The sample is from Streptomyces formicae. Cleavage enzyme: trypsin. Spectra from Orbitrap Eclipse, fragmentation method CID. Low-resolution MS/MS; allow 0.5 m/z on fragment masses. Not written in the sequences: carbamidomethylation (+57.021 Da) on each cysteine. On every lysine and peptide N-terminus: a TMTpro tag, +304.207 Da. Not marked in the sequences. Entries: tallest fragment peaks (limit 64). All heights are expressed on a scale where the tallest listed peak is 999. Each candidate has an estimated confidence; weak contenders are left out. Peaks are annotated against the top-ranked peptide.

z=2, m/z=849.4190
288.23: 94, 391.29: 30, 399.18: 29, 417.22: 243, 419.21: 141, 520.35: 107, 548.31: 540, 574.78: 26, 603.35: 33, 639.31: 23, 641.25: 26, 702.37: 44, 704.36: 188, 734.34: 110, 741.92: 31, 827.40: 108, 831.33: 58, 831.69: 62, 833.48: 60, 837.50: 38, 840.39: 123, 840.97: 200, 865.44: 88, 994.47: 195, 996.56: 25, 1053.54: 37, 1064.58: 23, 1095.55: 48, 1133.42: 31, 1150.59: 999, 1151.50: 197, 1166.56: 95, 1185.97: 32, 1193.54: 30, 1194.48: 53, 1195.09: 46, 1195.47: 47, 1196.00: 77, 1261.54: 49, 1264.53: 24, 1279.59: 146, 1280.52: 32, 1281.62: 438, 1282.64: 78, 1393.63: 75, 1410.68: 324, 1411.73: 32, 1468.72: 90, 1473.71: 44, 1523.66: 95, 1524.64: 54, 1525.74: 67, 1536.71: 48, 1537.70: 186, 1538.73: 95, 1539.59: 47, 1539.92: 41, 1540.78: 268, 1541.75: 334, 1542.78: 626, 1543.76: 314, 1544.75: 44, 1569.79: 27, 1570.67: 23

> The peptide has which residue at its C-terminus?
Arginine, written R.

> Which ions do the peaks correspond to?
288.23 -> y2 | 417.22 -> y3 | 603.35 -> y5 | 704.36 -> y6 | 833.48 -> y7 | 996.56 -> y8 | 1053.54 -> y9 | 1150.59 -> y10 | 1279.59 -> y11 | 419.21 -> b1 | 548.31 -> b2 | 702.37 -> b4 | 865.44 -> b5 | 994.47 -> b6 | 1095.55 -> b7 | 1166.56 -> b8 | 1281.62 -> b9 | 1410.68 -> b10 | 1523.66 -> b11 | 399.18 -> y3-H2O | 1133.42 -> y10-NH3 | 1261.54 -> y11-H2O | 1264.53 -> b9-NH3 | 1393.63 -> b10-NH3 | 391.29 -> a1 | 520.35 -> a2 | 837.50 -> a5 | 840.39 -> parent-H2O++ | 1151.50 -> y10 iso1 | 1280.52 -> y11 iso1 | 1282.64 -> b9 iso1 | 1411.73 -> b10 iso1 | 1524.64 -> b11 iso1

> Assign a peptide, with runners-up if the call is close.
NEPGYETADELR, probability 99%